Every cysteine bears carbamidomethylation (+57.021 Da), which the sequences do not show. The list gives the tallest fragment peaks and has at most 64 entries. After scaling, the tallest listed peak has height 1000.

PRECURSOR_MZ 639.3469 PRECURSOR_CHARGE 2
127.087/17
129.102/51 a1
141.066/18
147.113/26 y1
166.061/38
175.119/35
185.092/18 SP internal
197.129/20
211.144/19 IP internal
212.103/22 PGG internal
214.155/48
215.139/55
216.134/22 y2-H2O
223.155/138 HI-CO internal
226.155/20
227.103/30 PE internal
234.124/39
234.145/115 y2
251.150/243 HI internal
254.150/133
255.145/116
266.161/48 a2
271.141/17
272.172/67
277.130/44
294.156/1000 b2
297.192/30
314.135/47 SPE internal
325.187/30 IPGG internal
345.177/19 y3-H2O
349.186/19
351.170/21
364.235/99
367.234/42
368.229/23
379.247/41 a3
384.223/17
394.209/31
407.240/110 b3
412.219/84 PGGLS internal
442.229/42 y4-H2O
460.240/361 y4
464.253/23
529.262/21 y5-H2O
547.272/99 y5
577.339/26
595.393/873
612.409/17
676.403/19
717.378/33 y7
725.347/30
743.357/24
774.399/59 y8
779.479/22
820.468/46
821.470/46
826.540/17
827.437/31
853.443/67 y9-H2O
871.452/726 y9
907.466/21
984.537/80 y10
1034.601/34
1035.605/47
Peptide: (+43.01)-IHIPGGLSPESK
Reliability: very high
Modifications: carbamylation on the N-terminus | Formula: C56H92N16O18 | Precursor mass error: +1.3 ppm | Backbone bonds with an ion: 8 of 11 | Neutral mass: 1276.679 Da | Order taken from the database: I1-H2, G6-L7, P9-E10

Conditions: Sample source (organism): Homo sapiens. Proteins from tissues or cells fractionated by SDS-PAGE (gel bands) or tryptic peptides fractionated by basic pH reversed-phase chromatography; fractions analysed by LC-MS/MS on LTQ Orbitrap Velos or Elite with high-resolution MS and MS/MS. Conditions of this sample: clinical group: histologically normal; time: adult; material: CD4+ T cells; extract: basic reversed-phase peptide fractionation; method: basic reversed-phase fractionation, LTQ Orbitrap Elite; fraction: 12. The proteins had been digested by trypsin. Method used for fragmentation: HCD.